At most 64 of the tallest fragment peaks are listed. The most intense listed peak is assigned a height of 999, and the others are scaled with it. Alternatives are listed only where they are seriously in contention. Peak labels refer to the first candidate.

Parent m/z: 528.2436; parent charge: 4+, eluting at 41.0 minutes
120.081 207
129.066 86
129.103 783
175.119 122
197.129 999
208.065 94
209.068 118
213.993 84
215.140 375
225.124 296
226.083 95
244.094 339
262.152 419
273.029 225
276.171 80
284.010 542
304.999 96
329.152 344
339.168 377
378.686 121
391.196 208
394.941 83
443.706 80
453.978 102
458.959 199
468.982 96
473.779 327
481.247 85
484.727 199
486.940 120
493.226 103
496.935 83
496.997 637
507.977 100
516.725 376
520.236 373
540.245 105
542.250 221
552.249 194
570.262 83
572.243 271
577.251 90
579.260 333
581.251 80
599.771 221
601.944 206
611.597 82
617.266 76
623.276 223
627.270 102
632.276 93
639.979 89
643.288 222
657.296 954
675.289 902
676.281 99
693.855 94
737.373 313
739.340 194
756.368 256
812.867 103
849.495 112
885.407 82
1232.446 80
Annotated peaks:
657.296: y_5
675.289: y_11 2+
262.152: y_2
339.168: b_3-H2O
516.725: y_8 2+
215.140: a_2
520.236: y_4
329.152: y_5 2+
244.094: int. NE
225.124: b_2-H2O
572.243: y_9-H2O 2+
756.368: y_6
623.276: y_15 3+
643.288: y_11-CH4SO 2+
542.250: y_13 3+
391.196: y_3
120.081: imm F
484.727: y_8-CH4SO 2+
739.340: y_12 2+
175.119: y_1
378.686: y_6 2+
493.226: y_12 3+
812.867: y_13 2+
226.083: int. NE-H2O
885.407: y_7
581.251: y_9 2+
276.171: int. FK
Best match: ELNEFKSTEM[+15.9949]EVHEESR
Chance of being right: 99%
Modified residues: oxidation on M10; Formula: C87H136N24O35S; Calculated monoisotopic mass: 2108.9321 Da; Error: +6.3 ppm; Share of listed intensity explained: 51%; Bond coverage: 13 of 16; Organism: Homo sapiens; Stretches of unproven order: E1-L2, N3-E4, S7-T8

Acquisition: The sample material stems from Homo sapiens. Peptides were generated by digestion with trypsin. The fragments were produced by HCD.